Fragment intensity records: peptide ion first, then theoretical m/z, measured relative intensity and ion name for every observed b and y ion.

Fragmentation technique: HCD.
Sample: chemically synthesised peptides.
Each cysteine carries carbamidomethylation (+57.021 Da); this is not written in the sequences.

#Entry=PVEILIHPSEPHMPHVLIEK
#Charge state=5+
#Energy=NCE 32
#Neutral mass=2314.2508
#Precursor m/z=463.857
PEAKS
147.113  90 (y(1))
197.128  100 (b(2))
276.155  74 (y(2))
326.171  78 (b(3))
368.539  10 (y(9)³⁺)
369.729  33 (y(6)²⁺)
389.239  69 (y(3))
400.890  64 (y(10)³⁺)
401.745  31 (b(7)²⁺)
418.255  51 (y(7)²⁺)
439.255  80 (b(4))
450.579  22 (b(12)³⁺)
483.776  9 (y(8)²⁺)
493.787  7 (b(9)²⁺)
494.259  12 (b(13)³⁺)
502.324  95 (y(4))
505.266  52 (y(13)³⁺)
550.952  24 (y(14)³⁺)
552.339  75 (b(5))
558.308  30 (b(10)²⁺)
572.296  60 (b(15)³⁺)
600.832  44 (y(10)²⁺)
601.392  23 (y(5))
605.319  12 (b(16)³⁺)
606.835  13 (b(11)²⁺)
626.342  12 (y(16)³⁺)
665.423  22 (b(6))
675.364  35 (b(12)²⁺)
708.869  31 (y(12)²⁺)
738.451  16 (y(6))
740.884  9 (b(13)²⁺)
757.395  63 (y(13)²⁺)
802.482  21 (b(7))
825.925  11 (y(14)²⁺)
835.504  92 (y(7))
966.544  16 (y(8))
$$$$

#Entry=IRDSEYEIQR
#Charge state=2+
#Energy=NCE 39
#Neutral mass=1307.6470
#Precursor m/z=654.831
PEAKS
175.119  99 (y(1))
270.192  18 (b(2))
301.151  2 (b(5)²⁺)
303.178  15 (y(2))
382.682  1 (b(6)²⁺)
385.219  20 (b(3))
416.262  39 (y(3))
447.204  2 (b(7)²⁺)
472.251  6 (b(4))
545.304  11 (y(4))
598.289  13 (y(9)²⁺)
601.294  54 (b(5))
708.367  37 (y(5))
764.357  32 (b(6))
837.410  12 (y(6))
893.400  100 (b(7))
924.442  42 (y(7))
1006.484  11 (b(8))
1039.469  52 (y(8))
1134.543  7 (b(9))
$$$$

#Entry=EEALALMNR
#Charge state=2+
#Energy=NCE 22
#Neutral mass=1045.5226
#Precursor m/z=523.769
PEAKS
175.119  2 (y(1))
259.092  17 (b(2))
289.162  13 (y(2))
330.130  18 (b(3))
359.207  7 (y(6)²⁺)
394.726  6 (y(7)²⁺)
420.202  50 (y(3))
443.214  8 (b(4))
533.286  72 (y(4))
604.324  100 (y(5))
627.335  3 (b(6))
717.408  21 (y(6))
788.445  29 (y(7))
$$$$

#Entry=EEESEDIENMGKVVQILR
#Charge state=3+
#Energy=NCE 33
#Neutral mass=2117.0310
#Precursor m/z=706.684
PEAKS
175.119  55 (y(1))
259.092  33 (b(2))
288.203  21 (y(2))
401.287  15 (y(3))
522.323  12 (y(9)²⁺)
529.346  48 (y(4))
579.345  52 (y(10)²⁺)
628.414  70 (y(5))
643.866  67 (y(11)²⁺)
700.408  52 (y(12)²⁺)
727.482  67 (y(6))
757.922  100 (y(13)²⁺)
822.443  61 (y(14)²⁺)
865.959  82 (y(15)²⁺)
912.599  79 (y(8))
930.480  45 (y(16)²⁺)
1043.639  27 (y(9))
1157.682  36 (y(10))
1286.725  30 (y(11))
$$$$

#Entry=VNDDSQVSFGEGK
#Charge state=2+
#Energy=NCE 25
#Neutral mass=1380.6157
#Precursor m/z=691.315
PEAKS
147.113  3 (y(1))
204.134  26 (y(2))
214.119  43 (b(2))
329.146  19 (b(3))
333.177  5 (y(3))
390.198  32 (y(4))
444.173  16 (b(4))
531.205  7 (b(5))
537.267  25 (y(5))
584.759  1 (y(11)²⁺)
624.299  100 (y(6))
641.781  25 (y(12)²⁺)
659.263  17 (b(6))
723.367  49 (y(7))
758.332  14 (b(7))
845.364  3 (b(8))
851.426  23 (y(8))
938.458  41 (y(9))
992.432  3 (b(9))
1053.485  35 (y(10))
1168.512  97 (y(11))
1178.496  5 (b(11))
1282.555  23 (y(12))
$$$$